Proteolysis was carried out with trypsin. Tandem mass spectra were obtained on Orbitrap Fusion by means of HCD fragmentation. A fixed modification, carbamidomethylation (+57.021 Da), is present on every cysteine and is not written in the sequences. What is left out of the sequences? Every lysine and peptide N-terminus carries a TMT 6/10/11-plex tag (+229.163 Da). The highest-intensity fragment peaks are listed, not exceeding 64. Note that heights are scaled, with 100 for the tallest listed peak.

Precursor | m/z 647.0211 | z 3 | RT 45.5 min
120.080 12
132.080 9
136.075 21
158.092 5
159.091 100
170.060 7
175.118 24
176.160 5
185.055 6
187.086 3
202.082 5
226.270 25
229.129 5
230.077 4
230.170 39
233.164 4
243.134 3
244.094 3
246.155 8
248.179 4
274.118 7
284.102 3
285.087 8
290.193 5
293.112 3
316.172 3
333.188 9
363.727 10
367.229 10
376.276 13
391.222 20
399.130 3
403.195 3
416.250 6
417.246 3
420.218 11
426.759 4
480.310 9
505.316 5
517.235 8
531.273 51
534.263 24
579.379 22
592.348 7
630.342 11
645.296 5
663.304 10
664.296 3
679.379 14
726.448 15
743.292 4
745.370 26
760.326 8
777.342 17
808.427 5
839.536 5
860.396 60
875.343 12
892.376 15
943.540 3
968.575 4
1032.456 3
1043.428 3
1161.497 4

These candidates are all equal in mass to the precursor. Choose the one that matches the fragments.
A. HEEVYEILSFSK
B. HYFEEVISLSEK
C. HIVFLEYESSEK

C, sequence HIVFLEYESSEK. Count of matched b and y ions: 2 for A, 4 for B and 13 for C.

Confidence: 0.99
Interpreted peaks:
230.17,tag ion
579.38,b3
136.08,Y immonium
726.45,b4
679.38,y4
376.28,y1
120.08,F immonium
363.73,b4^2
367.23,b1
480.31,b2
592.35,y3
839.54,b5
808.43,y5
505.32,y2
290.19,b3^2
968.58,b6